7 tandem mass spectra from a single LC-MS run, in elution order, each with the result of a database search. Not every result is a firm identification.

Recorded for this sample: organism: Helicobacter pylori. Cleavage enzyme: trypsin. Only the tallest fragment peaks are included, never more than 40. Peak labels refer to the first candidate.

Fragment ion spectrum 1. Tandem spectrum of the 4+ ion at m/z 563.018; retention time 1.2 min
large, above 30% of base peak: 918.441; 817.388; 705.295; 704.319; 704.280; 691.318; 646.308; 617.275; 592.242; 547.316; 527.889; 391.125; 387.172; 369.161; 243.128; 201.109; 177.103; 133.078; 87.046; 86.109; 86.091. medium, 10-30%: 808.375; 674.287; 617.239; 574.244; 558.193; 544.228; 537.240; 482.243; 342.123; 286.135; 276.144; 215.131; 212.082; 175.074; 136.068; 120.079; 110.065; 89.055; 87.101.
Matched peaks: imm. F = 120.079, b5-H2O = 574.244, b5 = 592.242, y5 = 617.275, b6-NH3 = 674.287, b6 = 691.318, y6 = 704.319, y7 = 817.388, y8 = 918.441
Best match: FWGSNVIEIGDLTISPDEEK (0.90)
Modifications: none | Backbone bonds with an ion: 6 of 19

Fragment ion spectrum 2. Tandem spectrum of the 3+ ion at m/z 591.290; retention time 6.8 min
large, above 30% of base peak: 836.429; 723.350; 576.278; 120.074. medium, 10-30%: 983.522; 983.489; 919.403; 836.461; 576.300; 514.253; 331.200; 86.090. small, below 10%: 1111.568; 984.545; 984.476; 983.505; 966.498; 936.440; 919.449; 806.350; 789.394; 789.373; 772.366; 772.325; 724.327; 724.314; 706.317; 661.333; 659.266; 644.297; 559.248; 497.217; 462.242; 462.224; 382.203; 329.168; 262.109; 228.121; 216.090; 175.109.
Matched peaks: y3 = 331.200, b4-H2O = 382.203, y4 = 462.242, b5 = 514.253, y5 = 576.300, b6-NH3 = 644.297, b6 = 661.333, y6-NH3 = 706.317, y6 = 723.350, b7-NH3 = 772.366, b7 = 789.394, y7 = 836.429, b8-NH3 = 919.449, b8 = 936.440, y8-NH3 = 966.498, y8 = 983.505, y9 = 1111.568
Best match: INTANFQFLFNMGVR (0.99)
Modifications: none | Backbone bonds with an ion: 8 of 14

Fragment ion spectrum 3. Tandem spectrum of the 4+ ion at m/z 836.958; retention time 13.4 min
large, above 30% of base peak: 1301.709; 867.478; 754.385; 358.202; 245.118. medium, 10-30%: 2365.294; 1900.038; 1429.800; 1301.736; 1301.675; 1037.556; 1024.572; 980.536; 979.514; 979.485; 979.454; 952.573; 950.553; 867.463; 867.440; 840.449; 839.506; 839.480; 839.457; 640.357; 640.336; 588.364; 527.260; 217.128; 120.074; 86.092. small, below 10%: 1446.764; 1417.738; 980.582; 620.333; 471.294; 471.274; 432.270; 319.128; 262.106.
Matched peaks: internal-PFII = 471.294, b5 = 527.260, y6 = 588.364, b6 = 640.357, b7 = 754.385, a8 = 839.480, b8 = 867.478, y19++ = 950.553, a9 = 952.573, b9 = 980.582, y14 = 1301.709, y15 = 1429.800, y23 = 2365.294
Best match: NRANALNLIGFNFPFIIKPSNAGSSLGVSVVK (0.90)
Modifications: none | Backbone bonds with an ion: 9 of 31

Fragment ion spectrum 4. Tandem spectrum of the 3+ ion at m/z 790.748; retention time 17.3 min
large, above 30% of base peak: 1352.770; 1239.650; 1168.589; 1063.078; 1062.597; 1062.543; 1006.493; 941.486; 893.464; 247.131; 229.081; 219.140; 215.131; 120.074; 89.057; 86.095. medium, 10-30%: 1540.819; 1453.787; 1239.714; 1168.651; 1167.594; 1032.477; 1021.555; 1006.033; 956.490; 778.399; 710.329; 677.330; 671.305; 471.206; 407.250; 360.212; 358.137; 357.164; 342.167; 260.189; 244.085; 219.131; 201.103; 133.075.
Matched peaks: imm. L/I = 86.095, internal-ENN = 358.137, y7 = 893.464, y16++ = 941.486, y17++ = 1006.033, y8 = 1021.555, y10 = 1239.650, y11 = 1352.770, y12 = 1453.787, y13 = 1540.819
Best match: FVLENNLSTIAFKDELEFLK (0.90)
Modifications: none | Backbone bonds with an ion: 8 of 19

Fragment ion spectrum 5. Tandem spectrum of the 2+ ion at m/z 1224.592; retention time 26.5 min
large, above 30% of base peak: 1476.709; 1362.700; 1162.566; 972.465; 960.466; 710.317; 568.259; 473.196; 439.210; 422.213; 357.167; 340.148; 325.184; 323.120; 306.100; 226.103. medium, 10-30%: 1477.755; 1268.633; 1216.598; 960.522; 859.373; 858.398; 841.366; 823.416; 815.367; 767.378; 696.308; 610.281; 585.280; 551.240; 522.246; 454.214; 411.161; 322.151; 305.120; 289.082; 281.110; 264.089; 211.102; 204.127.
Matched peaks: b3-H2O = 322.151, internal-PQV = 325.184, b5-NH3 = 551.240, b5 = 568.259, y6 = 710.317, y7 = 823.416, b7-H2O = 841.366, b7 = 859.373, y8 = 960.466, b8 = 972.465, y10 = 1162.566, b11-H2O = 1268.633, y12 = 1362.700, y13 = 1476.709
Best match: NPQVEQYLNSLTTHLC[Carbamidomethyl]QAFGK (0.90)
Modifications: carbamidomethylation on C16 | Backbone bonds with an ion: 8 of 20

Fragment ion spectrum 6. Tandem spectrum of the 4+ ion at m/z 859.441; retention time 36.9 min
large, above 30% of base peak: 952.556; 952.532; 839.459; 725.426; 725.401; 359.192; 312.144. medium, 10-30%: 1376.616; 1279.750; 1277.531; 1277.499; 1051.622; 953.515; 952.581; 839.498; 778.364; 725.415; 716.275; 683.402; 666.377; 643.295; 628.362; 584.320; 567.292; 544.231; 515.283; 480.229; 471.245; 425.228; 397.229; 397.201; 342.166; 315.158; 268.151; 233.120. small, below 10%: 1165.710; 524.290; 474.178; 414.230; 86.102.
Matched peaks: internal-IVSN = 414.230, b7-NH3 = 666.377, b7 = 683.402, y7 = 725.426, y8 = 839.459, y9 = 952.556, y10 = 1051.622, y12 = 1279.750
Best match: GIVSNIVPVADMPYTTDGEPVDIVLNPLGVPSR (0.45); GIVSNIVPVADM[Oxidation]PYTADGEPIDIVLNPLGVPSR (0.15); other (0.40)
Different peptides fit this precursor.

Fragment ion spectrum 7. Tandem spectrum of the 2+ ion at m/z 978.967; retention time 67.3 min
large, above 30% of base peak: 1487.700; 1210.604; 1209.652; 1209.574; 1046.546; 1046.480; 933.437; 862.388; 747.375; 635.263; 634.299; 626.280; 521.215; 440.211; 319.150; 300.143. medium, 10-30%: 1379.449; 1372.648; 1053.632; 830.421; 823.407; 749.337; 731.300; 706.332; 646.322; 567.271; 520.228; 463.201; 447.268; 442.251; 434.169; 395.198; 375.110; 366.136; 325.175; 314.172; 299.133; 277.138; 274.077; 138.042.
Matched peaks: internal-SDGD = 375.110, internal-YYL = 440.211, y5 = 521.215, b6-H2O = 567.271, y6 = 634.299, y7 = 747.375, y9 = 933.437, y10 = 1046.546, y11 = 1209.574, y12 = 1372.648, y13 = 1487.700
Best match: GILDADYYLADLLSDGDK (0.90)
Modifications: none | Backbone bonds with an ion: 8 of 17